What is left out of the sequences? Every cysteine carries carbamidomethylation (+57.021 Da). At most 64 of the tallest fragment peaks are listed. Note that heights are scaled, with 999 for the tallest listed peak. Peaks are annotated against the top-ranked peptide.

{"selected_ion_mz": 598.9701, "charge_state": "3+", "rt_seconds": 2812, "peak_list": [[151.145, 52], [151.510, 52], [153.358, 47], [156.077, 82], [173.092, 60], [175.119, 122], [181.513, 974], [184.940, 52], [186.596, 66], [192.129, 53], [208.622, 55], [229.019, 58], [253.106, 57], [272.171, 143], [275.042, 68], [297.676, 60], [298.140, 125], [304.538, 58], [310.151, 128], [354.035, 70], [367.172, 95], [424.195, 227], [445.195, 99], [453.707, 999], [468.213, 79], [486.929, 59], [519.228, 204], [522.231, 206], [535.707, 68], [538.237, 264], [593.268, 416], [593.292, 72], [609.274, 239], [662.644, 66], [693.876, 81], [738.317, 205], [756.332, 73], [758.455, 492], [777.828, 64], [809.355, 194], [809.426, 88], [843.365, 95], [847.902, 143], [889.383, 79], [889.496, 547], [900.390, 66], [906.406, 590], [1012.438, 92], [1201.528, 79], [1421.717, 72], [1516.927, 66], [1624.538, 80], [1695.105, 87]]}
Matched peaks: y1 156.08, y3 310.15, y4 367.17, y5 424.20, y6 538.24, y7 609.27, y8 738.32, y9 809.36, y10 906.41, y10++ 453.71, y11++ 519.23, b7 758.46, b8 889.50, y10-NH3 889.38, y10-NH3++ 445.20, precursor-NH3+++ 593.29, internal PAE 298.14
Hits:
1) FKAQLGLMPAEANGGPGH 99%
Modified residues: none; Theoretical neutral mass: 1793.8883 Da; Order taken from the database: F1-L7, P16-G17

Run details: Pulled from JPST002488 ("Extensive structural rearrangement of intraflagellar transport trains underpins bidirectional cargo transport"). Source species: Chlamydomonas reinhardtii. Recorded for this sample: strain: CC-4422 (dhc1b-3, mt+); genotype: dhc1b-3 temperature-sensitive dynein-2 heavy chain mutant; material: cilia; treatment: 34 °C for 10 hours, in situ DSSO cross-linking; medium: Tris-acetate-phosphate (TAP); extract: DSSO cross-linked peptides, size exclusion chromatography fraction; fraction: SEC B12. Enzyme used for proteolysis: trypsin. Instrument | Orbitrap Eclipse.